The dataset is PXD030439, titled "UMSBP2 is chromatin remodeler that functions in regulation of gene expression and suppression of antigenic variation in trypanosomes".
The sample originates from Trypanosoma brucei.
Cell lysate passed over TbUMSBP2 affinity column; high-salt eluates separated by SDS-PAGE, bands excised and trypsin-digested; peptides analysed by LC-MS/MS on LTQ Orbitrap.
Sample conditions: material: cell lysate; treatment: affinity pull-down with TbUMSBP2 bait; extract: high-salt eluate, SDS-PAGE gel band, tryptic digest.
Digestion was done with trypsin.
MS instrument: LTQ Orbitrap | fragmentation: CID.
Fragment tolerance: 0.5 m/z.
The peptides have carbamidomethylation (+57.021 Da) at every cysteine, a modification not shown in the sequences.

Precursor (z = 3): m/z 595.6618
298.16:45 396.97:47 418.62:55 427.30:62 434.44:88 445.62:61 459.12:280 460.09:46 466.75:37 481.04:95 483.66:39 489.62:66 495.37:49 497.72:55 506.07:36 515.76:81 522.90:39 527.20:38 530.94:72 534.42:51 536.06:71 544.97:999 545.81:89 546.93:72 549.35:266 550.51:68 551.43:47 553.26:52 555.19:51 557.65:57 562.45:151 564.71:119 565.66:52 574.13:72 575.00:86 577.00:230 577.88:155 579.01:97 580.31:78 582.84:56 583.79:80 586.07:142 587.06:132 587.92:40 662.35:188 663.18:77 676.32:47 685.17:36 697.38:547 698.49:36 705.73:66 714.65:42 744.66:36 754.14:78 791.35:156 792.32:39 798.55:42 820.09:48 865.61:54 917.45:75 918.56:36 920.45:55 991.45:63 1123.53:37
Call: AKLEGVVPAEELDSVTK 0.99
PTMs: none; Chemical formula: C78H133N19O28; Matched intensity: 48%; Cleavages seen: 8 of 16; Source protein: TRUD domain-containing protein (Tb10.6k15.1380, Q38A69); Residues: 132-148; Protein's organism: Trypanosoma brucei
Fragment matches:
298.16 45 n/a
396.97 47 n/a
418.62 55 n/a
427.30 62 n/a
434.44 88 y4
445.62 61 n/a
459.12 280 n/a
460.09 46 n/a
466.75 37 n/a
481.04 95 n/a
483.66 39 n/a
489.62 66 n/a
495.37 49 n/a
497.72 55 b10++
506.07 36 n/a
515.76 81 n/a
522.90 39 n/a
527.20 38 n/a
530.94 72 n/a
534.42 51 n/a
536.06 71 n/a
544.97 999 y10++
545.81 89 n/a
546.93 72 n/a
549.35 266 y5
550.51 68 y5 isotope
551.43 47 n/a
553.26 52 n/a
555.19 51 n/a
557.65 57 n/a
562.45 151 b11++
564.71 119 n/a
565.66 52 n/a
574.13 72 n/a
575.00 86 n/a
577.00 230 n/a
577.88 155 n/a
579.01 97 n/a
580.31 78 b6-H2O
582.84 56 n/a
583.79 80 n/a
586.07 142 n/a
587.06 132 n/a
587.92 40 n/a
662.35 188 y6
663.18 77 y6 isotope
676.32 47 b13++
685.17 36 n/a
697.38 547 b7
698.49 36 b7 isotope
705.73 66 n/a
714.65 42 n/a
744.66 36 n/a
754.14 78 n/a
791.35 156 y7
792.32 39 y7 isotope
798.55 42 n/a
820.09 48 b16++
865.61 54 b9
917.45 75 n/a
918.56 36 n/a
920.45 55 y8
991.45 63 y9
1123.53 37 b11